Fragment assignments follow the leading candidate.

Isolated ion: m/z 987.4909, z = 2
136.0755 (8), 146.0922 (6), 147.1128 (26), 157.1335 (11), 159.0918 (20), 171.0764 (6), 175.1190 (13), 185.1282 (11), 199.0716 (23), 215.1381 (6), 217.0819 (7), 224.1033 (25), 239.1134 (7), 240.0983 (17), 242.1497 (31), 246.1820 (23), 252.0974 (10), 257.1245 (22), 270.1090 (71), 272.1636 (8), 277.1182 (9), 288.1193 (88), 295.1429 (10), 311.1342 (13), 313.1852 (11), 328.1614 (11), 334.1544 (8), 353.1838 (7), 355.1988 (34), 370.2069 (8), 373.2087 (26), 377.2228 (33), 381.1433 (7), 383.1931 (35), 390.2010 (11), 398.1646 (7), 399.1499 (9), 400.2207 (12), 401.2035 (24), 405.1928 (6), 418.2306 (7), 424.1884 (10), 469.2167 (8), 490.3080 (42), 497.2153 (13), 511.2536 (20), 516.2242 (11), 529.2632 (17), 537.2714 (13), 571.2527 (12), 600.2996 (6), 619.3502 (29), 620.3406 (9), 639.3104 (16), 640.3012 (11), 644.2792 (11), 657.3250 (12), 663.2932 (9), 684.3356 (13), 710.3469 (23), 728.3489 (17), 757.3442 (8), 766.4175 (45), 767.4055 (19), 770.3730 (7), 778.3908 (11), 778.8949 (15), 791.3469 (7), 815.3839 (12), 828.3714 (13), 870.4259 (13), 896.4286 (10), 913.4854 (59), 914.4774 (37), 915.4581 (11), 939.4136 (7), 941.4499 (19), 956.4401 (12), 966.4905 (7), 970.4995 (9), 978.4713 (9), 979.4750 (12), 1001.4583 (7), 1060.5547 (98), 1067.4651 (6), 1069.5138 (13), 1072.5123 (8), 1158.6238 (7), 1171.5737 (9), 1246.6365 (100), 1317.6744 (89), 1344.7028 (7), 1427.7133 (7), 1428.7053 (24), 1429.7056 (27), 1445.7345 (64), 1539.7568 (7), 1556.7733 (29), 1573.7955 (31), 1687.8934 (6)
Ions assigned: 147.1128 is y1; 157.1335 is int AL-CO; 159.0918 is imm. W; 185.1282 is int AL; 199.0716 is b2-H2O; 217.0819 is b2; 242.1497 is int LQ; 246.1820 is y2; 257.1245 is int QQ; 270.1090 is b3-H2O; 272.1636 is int SAL; 277.1182 is int FE; 288.1193 is b3; 295.1429 is int FF; 313.1852 is int ALQ; 328.1614 is int QQA; 334.1544 is int WF; 370.2069 is int LQQ; 373.2087 is a4; 377.2228 is y3; 383.1931 is b4-H2O; 390.2010 is int FEL; 400.2207 is int SALQ; 401.2035 is b4; 405.1928 is int AWF; 424.1884 is int FFE; 490.3080 is y4; 511.2536 is b5-H2O; 529.2632 is b5; 537.2714 is int FFEL; 571.2527 is int FFFE; 619.3502 is y5; 639.3104 is b6-H2O; 640.3012 is b6-NH3; 657.3250 is b6; 710.3469 is b7-H2O; 766.4175 is y6; 778.3908 is y12-H2O^2; 778.8949 is y12-NH3^2; 896.4286 is b8-H2O; 913.4854 is y7; 1060.5547 is y8; 1246.6365 is y9; 1317.6744 is y10; 1427.7133 is y11-H2O; 1428.7053 is y11-NH3; 1429.7056 is y11-NH3 M+1; 1445.7345 is y11; 1556.7733 is y12-NH3; 1573.7955 is y12
Likeliest peptide: ESALQQAWFFFELMVK (confidence 0.90)
Mods: none
Elemental formula: C95H136N20O24S
Mass error: -4.3 ppm
Backbone bonds with an ion: 14 of 15
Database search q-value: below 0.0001
Protein's organism: Homo sapiens
Residues the ladder does not order: E1-S2

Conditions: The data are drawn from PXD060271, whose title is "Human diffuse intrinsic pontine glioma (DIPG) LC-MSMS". The sample is from Homo sapiens. Peptides were produced with trypsin as the protease. The measurements used Q Exactive HF as the mass spectrometer and HCD for fragmentation.